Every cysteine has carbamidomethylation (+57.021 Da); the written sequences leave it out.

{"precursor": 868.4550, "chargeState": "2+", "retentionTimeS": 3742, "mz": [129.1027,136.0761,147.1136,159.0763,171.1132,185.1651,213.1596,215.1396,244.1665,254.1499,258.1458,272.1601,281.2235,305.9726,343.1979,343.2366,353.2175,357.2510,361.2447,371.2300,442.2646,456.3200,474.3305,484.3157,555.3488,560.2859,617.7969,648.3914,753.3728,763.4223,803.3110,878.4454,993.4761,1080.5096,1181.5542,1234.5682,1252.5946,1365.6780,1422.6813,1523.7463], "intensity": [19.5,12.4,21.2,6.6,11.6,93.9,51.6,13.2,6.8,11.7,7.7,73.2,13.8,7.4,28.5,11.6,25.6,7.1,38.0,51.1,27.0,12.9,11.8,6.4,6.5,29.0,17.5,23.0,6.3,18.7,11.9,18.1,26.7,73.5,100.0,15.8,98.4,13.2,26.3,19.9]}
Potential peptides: {"VITGLATSDDDSSITIK": "99%"}
Modified residues: none
Formula: C73H126N18O30
Backbone bonds with an ion: 12 of 16
Taxon: Clostridioides difficile
Ion assignments:
| m/z | ion |
|---|---|
| 147.1136 | y1+ |
| 361.2447 | y3+ |
| 474.3305 | y4+ |
| 648.3914 | y6+ |
| 763.4223 | y7+ |
| 878.4454 | y8+ |
| 993.4761 | y9+ |
| 1080.5096 | y10+ |
| 1181.5542 | y11+ |
| 1252.5946 | y12+ |
| 1365.6780 | y13+ |
| 1523.7463 | y15+ |
| 213.1596 | b2+ |
| 371.2300 | b4+ |
| 484.3157 | b5+ |
| 555.3488 | b6+ |
| 129.1027 | y1-H2O+ |
| 343.2366 | y3-H2O+ |
| 456.3200 | y4-H2O+ |
| 1234.5682 | y12-H2O+ |
| 617.7969 | y12-H2O++ |
| 753.3728 | y15-H2O++ |
| 353.2175 | b4-H2O+ |
| 185.1651 | a2+ |
| 159.0763 | TG internal |
| 171.1132 | GL internal |
| 215.1396 | IT internal |
| 254.1499 | ITG-H2O internal |
| 272.1601 | ITG internal |
| 343.1979 | TGLA internal |

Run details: The specimen is from Clostridioides difficile 630. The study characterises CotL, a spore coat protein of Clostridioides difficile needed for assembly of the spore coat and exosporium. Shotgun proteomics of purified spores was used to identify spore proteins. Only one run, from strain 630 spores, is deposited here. Digestion enzyme: trypsin. The instrument in this experiment was Q Exactive HF; ions were fragmented by HCD.